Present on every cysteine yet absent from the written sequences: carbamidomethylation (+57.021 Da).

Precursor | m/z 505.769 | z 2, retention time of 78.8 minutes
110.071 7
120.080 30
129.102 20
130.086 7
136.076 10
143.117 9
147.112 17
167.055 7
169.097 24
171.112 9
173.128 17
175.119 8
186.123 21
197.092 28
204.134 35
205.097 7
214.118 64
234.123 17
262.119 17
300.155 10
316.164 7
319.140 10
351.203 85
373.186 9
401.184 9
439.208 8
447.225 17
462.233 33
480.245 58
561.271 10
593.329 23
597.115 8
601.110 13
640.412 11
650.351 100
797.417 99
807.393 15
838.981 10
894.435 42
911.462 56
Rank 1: VNFGIEFGK [0.99]
Modifications: none | Molecular formula: C48H71N11O13 | Theoretical neutral mass: 1009.5233 Da | Bonds covered: 8 of 8 | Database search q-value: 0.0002 | Measured neutral mass: 1009.523 Da
Identified fragments: 650.351 (y(6)); 797.417 (y(7)); 351.203 (y(3)); 214.118 (b(2)); 480.245 (y(4)); 911.462 (y(8)); 894.435 (y(8)-NH3); 204.134 (y(2)); 462.233 (y(4)-H2O); 120.080 (imm(F)); 197.092 (b(2)-NH3); 593.329 (y(5)); 186.123 (a(2)); 129.102 (y(1)-H2O); 234.123 (int(NF-CO)); 262.119 (int(NF)); 447.225 (y(8)-H2O 2+); 147.112 (y(1)); 300.155 (int(GIE)); 319.140 (int(NFG)); 171.112 (int(GI)); 401.184 (b(4)-NH3); 143.117 (int(GI-CO)); 130.086 (y(1)-NH3); 205.097 (int(FG))

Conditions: Conditions of this sample: organism: Cuerna striata; material: spermatostyles (pooled from several males); extract: SDS-PAGE gel slice, in-gel tryptic digest; fraction: gel slice 3. The digest was prepared with trypsin. MS/MS acquired on Orbitrap Fusion Lumos.